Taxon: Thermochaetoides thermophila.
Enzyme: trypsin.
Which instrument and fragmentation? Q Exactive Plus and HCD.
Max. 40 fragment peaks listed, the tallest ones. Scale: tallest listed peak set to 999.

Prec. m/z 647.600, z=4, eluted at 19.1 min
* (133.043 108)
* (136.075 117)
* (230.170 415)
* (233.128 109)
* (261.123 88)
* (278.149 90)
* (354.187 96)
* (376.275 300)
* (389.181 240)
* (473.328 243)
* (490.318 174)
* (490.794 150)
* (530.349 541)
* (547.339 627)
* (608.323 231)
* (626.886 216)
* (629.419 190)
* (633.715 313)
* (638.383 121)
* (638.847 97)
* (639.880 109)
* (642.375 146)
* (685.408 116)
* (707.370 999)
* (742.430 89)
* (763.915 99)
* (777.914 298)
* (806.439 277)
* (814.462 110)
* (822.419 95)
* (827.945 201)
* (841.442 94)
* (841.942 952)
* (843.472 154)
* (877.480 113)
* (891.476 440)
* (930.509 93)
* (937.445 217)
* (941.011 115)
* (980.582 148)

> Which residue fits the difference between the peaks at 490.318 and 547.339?
A gap of 57.021 fits glycine (G), residue mass 57.021.

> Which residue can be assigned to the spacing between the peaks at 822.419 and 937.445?
Difference 115.026, in line with aspartate (D) (residue mass 115.027).

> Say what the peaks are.
376.275 (y1); 490.318 (y2); 547.339 (y3); 707.370 (y4); 354.187 (y4++); 806.439 (y5); 608.323 (b3); 822.419 (b5); 937.445 (b6); 777.914 (b9++); 841.942 (b10++); 891.476 (b11++); 941.011 (b12++); 638.847 (b7-H2O++); 233.128 (int. PY-CO); 261.123 (int. PY); 389.181 (int. PYQ); 133.043 (Imm-C(cam)); 136.075 (Imm-Y); 230.170 (tag ion)

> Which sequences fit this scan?
(tmt)-YTNVDDK(tmt)PYQVVC(cam)GNK(tmt) - 0.99